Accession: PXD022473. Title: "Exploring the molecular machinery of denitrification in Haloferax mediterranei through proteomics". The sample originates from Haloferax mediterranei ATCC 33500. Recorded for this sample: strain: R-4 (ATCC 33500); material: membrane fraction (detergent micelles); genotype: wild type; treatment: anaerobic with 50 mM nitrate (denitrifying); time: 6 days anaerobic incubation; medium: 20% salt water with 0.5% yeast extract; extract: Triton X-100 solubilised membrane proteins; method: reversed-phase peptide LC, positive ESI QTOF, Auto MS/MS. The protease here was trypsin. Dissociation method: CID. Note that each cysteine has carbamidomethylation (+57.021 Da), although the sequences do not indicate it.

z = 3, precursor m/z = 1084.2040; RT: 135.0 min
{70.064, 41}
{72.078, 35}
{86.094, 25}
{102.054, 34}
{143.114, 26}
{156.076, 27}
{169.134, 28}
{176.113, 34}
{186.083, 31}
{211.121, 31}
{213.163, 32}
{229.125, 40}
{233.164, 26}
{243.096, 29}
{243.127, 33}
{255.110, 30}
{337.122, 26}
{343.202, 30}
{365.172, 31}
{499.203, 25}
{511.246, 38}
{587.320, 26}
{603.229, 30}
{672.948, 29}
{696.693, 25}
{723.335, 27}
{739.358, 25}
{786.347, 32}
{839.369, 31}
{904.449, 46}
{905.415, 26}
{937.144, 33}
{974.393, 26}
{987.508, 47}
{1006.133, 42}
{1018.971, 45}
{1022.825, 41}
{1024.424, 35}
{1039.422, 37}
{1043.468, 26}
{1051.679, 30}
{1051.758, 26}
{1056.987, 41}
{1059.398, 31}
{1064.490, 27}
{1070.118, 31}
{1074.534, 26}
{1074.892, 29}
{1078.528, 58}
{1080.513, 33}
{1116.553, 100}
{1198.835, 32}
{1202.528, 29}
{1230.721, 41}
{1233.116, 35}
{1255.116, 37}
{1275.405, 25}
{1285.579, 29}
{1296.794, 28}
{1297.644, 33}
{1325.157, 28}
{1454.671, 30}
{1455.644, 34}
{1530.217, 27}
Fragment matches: 72.078 = Imm-V; 86.094 = Imm-L/I; 102.054 = Imm-E; 343.202 = b4; 511.246 = b6-NH3; 587.320 = y5; 786.347 = b8; 904.449 = y16^2+; 987.508 = y9; 1078.528 = parent-NH3^3+; 1116.553 = y10; 1233.116 = y22^2+; 1297.644 = y23^2+; 1454.671 = y26^2+
Peptide call: LAGTNAEEGMEILNTELVQVEGTLENAVQR + a sodium ion in place of a proton (+21.982 Da) (site open) (tentative, 40%) / anything else (tentative, 60%)